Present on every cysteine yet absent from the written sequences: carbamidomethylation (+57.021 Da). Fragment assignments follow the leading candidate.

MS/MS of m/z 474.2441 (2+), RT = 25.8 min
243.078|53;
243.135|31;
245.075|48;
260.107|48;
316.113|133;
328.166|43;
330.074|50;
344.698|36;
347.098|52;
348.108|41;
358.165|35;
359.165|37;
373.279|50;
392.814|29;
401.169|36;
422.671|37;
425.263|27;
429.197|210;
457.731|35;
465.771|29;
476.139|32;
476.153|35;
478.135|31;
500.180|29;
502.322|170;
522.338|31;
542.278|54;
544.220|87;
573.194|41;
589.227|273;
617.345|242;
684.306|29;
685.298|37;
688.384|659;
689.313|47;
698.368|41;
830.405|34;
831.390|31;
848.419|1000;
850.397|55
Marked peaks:
ion	m/z
y3 +LIK	373.28
y4 +E	502.32
y5 +D	617.35
y6 +A	688.38
y6^2	344.70
y7 +C	848.42
b2 +VC	260.11
y7-H2O	830.41
y7-NH3	831.39
EL internal	243.14
DE internal	245.08
ADE internal	316.11
CAD internal	347.10
ADEL internal	429.20
Potential peptides: {"VCADELIK": "fair", "VCADELLK": "speculative"}
The sequence fits with Ile and with Leu.
Precursor neutral mass: 946.474 Da

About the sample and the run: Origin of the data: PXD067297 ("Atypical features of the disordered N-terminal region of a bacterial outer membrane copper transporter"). Biological source: Caulobacter vibrioides NA1000. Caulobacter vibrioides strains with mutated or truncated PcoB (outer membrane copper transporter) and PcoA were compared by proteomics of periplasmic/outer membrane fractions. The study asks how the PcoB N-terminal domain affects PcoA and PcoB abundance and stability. Sample details: strain: NA1000; medium: PYE. Protein cleavage by trypsin. The instrument in this experiment was timsTOF Pro.